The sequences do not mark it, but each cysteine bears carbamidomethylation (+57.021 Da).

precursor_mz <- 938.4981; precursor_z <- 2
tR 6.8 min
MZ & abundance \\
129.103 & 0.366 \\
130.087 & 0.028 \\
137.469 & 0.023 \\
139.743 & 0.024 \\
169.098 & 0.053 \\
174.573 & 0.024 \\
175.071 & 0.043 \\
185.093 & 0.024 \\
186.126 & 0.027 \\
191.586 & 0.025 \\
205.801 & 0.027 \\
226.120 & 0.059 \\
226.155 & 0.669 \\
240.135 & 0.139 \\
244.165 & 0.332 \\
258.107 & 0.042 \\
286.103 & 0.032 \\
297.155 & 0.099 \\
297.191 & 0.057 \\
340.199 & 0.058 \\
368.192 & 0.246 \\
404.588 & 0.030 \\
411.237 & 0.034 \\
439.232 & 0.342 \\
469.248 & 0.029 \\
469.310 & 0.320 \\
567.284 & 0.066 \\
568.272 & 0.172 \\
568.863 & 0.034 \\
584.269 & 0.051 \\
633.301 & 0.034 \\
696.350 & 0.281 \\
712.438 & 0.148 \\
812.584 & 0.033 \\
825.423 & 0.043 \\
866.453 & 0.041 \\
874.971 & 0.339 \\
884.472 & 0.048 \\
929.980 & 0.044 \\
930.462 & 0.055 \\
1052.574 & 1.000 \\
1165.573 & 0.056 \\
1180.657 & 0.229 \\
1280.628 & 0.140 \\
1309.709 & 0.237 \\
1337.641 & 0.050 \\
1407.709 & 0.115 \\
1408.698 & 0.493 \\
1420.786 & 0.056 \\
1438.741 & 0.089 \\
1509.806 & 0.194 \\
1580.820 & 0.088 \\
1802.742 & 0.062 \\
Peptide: GAPAAAQEKPAGDTAAPKPK (very high)
PTMs: none
Formula: C81H134N24O27
Intensity explained: 67%
Bond coverage: 12 of 19
Organism: Sordaria macrospora
Ion assignments: 129.103 = y1-18, 130.087 = y1-17, 169.098 = AP internal, 226.120 = b3, 226.155 = y2-18, 240.135 = APA internal, 244.165 = y2, 258.107 = QE internal, 297.155 = b4, 297.191 = KPA internal, 340.199 = a5, 368.192 = b5, 411.237 = a6, 439.232 = b6, 469.310 = y4, 567.284 = b7, 568.272 = PAAAQE internal, 633.301 = b14(2+), 712.438 = y7, 884.472 = y9, 929.980 = precursor-17(2+), 1052.574 = y11, 1180.657 = y12, 1309.709 = y13, 1407.709 = b16

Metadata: The sample was taken from Sordaria macrospora. Experimental condition: strain: R19027 (wild type); genotype: wild type; genome: PRJNA391581; material: mycelium; time: 7 days; medium: BMM liquid medium; method: trypsin digestion, pH 8. Proteins were subjected to digestion with trypsin.